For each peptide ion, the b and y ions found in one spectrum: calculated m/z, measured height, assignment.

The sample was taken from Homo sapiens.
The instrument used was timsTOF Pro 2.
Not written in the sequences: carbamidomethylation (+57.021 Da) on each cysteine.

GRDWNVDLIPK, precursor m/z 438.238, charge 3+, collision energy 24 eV
244.166 / 100.0% = y2, 258.122 / 45.1% = b4 2+, 315.143 / 46.0% = b5 2+, 329.157 / 38.1% = b3, 357.250 / 37.2% = y3
422.191 / 37.2% = b7 2+, 470.334 / 65.6% = y4, 515.236 / 21.9% = b4, 583.801 / 40.5% = b10 2+, 585.361 / 48.4% = y5
629.279 / 82.8% = b5, 684.429 / 39.5% = y6, 728.347 / 13.0% = b6, 843.374 / 29.3% = b7, 956.458 / 15.3% = b8
1069.542 / 5.1% = b9

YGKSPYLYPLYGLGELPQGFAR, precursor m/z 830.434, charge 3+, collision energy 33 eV
338.182 / 86.9% = y6 2+, 436.219 / 85.7% = b4, 591.813 / 29.8% = b10 2+, 654.341 / 86.9% = y12 2+, 673.345 / 59.5% = b11 2+
675.357 / 92.9% = y6, 696.335 / 45.2% = b6, 759.409 / 46.4% = y14 2+, 786.909 / 100.0% = b14 2+, 788.441 / 56.0% = y7
809.419 / 96.4% = b7, 840.941 / 61.9% = y15 2+, 851.430 / 77.4% = b15 2+, 907.972 / 65.5% = b16 2+, 972.483 / 57.1% = b8
974.505 / 73.8% = y9, 1027.541 / 48.8% = y18 2+, 1049.038 / 47.6% = b19 2+, 1144.611 / 48.8% = y11, 1182.619 / 35.7% = b10

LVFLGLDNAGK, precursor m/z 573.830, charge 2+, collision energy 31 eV
204.134 / 1.5% = y2, 213.160 / 5.0% = b2, 275.171 / 1.5% = y3, 360.228 / 14.6% = b3, 389.214 / 7.1% = y4
473.312 / 1.8% = b4, 504.241 / 7.7% = y5, 530.334 / 1.5% = b5, 617.325 / 4.2% = y6, 643.418 / 1.2% = b6
674.347 / 100.0% = y7, 758.445 / 1.4% = b7, 787.431 / 42.6% = y8, 934.499 / 63.2% = y9, 943.525 / 0.8% = b9
1033.568 / 4.5% = y10

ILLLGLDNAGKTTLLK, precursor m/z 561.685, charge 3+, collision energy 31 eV
227.175 / 29.7% = b2, 260.197 / 18.6% = y2, 340.259 / 17.5% = b3, 453.344 / 23.8% = b4, 473.290 / 24.2% = y9 2+
474.329 / 18.6% = y4, 510.365 / 17.8% = b5, 530.803 / 33.8% = y10 2+, 575.376 / 21.9% = y5, 587.346 / 40.9% = y11 2+
615.856 / 46.1% = y12 2+, 672.398 / 42.7% = y13 2+, 703.471 / 26.0% = y6, 728.940 / 100.0% = y14 2+, 760.493 / 22.7% = y7
785.482 / 20.4% = y15 2+, 831.530 / 16.4% = y8, 945.573 / 27.1% = y9, 1060.600 / 17.1% = y10, 1173.684 / 16.4% = y11
1230.705 / 15.2% = y12, 1310.768 / 13.8% = b13, 1343.789 / 17.1% = y13

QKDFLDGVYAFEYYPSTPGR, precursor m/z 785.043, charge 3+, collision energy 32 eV
329.193 / 34.8% = y3, 389.198 / 35.3% = y7 2+, 430.241 / 19.9% = y4, 517.273 / 20.4% = y5, 519.256 / 15.4% = b4
569.282 / 75.6% = b10 2+, 608.785 / 40.3% = y10 2+, 614.326 / 100.0% = y6, 642.817 / 52.2% = b11 2+, 644.304 / 22.9% = y11 2+
707.338 / 29.3% = b12 2+, 725.836 / 56.7% = y12 2+, 747.367 / 20.4% = b6, 777.389 / 37.8% = y7, 788.870 / 32.3% = b13 2+
804.389 / 27.9% = b7, 870.401 / 37.3% = b14 2+, 903.457 / 25.4% = b8, 940.452 / 31.3% = y8, 1066.520 / 12.4% = b9
1069.495 / 31.3% = y9, 1113.031 / 26.9% = y19 2+, 1137.557 / 26.4% = b10, 1216.563 / 5.0% = y10, 1287.600 / 11.4% = y11
1549.732 / 15.9% = y13, 1576.732 / 5.0% = b13

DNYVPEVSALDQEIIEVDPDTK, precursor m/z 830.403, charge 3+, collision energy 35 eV
230.077 / 41.4% = b2, 248.160 / 30.1% = y2, 363.187 / 13.0% = y3, 393.140 / 66.9% = b3, 458.735 / 33.9% = y8 2+
460.240 / 27.6% = y4, 492.209 / 56.9% = b4, 515.277 / 70.7% = y9 2+, 575.267 / 68.2% = y5, 643.827 / 16.7% = y11 2+
674.336 / 34.3% = y6, 757.883 / 22.6% = y13 2+, 803.378 / 75.7% = y7, 817.373 / 20.5% = b7, 836.917 / 18.4% = y15 2+
904.405 / 4.6% = b8, 916.462 / 53.1% = y8, 950.973 / 22.2% = y17 2+, 975.442 / 19.3% = b9, 999.499 / 100.0% = y18 2+
1029.546 / 37.2% = y9, 1049.034 / 24.3% = y19 2+, 1088.526 / 10.0% = b10, 1130.565 / 22.2% = y20 2+, 1158.589 / 8.4% = y10
1187.587 / 22.6% = y21 2+, 1286.647 / 8.8% = y11, 1460.654 / 14.2% = b13